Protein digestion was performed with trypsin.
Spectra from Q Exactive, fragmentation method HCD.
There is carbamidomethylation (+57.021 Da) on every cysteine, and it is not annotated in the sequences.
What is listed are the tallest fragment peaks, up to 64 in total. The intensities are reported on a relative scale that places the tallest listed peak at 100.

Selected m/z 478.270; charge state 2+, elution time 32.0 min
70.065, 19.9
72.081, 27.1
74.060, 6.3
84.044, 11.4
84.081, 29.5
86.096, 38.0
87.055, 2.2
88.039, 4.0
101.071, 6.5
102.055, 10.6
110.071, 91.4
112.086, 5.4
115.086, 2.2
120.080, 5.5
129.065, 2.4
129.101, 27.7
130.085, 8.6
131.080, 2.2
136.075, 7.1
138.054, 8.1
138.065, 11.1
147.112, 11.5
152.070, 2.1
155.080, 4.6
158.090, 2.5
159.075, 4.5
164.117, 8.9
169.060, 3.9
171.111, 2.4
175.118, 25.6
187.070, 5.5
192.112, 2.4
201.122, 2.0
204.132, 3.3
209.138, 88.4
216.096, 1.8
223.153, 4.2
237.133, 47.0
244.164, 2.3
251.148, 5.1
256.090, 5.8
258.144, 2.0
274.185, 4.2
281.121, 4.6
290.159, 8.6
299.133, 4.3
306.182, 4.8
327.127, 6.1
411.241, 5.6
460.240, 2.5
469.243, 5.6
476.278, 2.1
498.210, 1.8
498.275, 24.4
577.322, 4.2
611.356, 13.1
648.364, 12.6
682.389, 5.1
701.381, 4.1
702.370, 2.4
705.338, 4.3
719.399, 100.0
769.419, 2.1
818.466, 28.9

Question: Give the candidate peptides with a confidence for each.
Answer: {"HVAATSLTR": 0.99}

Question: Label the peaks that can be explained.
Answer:
ion	m/z
immonium V	72.081
immonium T	74.060
immonium L/I	86.096
immonium H	110.071
immonium R-NH3	112.086
y1-NH3	158.090
int(VA)	171.111
y1	175.118
int(SL)	201.122
a2	209.138
b2	237.133
b3-H2O	290.159
y4	476.278
y5	577.322
y6	648.364
y7-H2O	701.381
y7-NH3	702.370
y7	719.399
y8	818.466

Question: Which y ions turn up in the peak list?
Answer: y1, y4, y5, y6, y7 and y8.

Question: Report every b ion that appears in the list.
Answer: b2.